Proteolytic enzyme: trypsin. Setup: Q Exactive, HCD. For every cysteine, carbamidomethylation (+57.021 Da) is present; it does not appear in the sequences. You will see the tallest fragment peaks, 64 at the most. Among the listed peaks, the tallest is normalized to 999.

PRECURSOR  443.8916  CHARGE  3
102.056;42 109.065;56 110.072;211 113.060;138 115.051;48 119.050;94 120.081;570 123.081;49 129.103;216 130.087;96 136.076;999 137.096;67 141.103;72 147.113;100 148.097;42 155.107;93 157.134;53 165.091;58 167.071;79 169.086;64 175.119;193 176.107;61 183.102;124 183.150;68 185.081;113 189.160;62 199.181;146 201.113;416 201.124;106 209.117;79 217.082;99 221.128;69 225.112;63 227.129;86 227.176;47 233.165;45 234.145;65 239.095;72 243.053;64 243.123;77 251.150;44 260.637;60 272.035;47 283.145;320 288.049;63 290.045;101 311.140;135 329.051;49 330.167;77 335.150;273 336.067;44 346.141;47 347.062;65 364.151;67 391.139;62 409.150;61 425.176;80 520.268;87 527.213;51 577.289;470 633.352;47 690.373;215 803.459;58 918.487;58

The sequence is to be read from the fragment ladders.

The neutral mass calculated from the precursor m/z 443.8916 and charge 3+ is 1328.653 Da.

From the C-terminus, the y series, with water plus one proton (19.018) as its origin:
y1 175.119: +156.101 = R
y2 335.150: +160.031 = C(+57.02)
y? 577.289: +242.139 = tentatively E + L/I, or K + N, order unknown
y? 690.373: +113.084 = L/I
y? 803.459: +113.086 = L/I
y? 918.487: +115.028 = D
Difference between MH+ and the last y ion: 411.17 = a gap that this step does not resolve

Starting from a proton (1.007), the b series reads from the N-terminus:
b2 311.140: +310.133 = tentatively F + Y, order unknown
b4 527.213: +216.073 = tentatively D + T, or E + S, order unknown

From b 311.140, y 918.487 and the neutral mass: 101.04 = T

Putting the steps together: {310.133}TDLL{242.139}CR. This is not a full sequence. I and L are not distinguished.

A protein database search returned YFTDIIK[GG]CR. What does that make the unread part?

YF accounts for the 310.133 gap (calc. 310.132).
K[GG] accounts for the 242.139 gap (calc. 242.138).
The whole peptide comes to 1328.655 Da, against 1328.653 measured.

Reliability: 99%
Peak labels: 120.081 [imm. F]; 136.076 [imm. Y]; 175.119 [y1]; 199.181 [II-CO internal]; 217.082 [TD internal]; 227.176 [II internal]; 283.145 [a2]; 311.140 [b2]; 330.167 [TDI internal]; 335.150 [y2]; 346.141 [FTD-H2O internal]; 364.151 [FTD internal]; 527.213 [b4]; 577.289 [y3]; 690.373 [y4]; 803.459 [y5]; 918.487 [y6]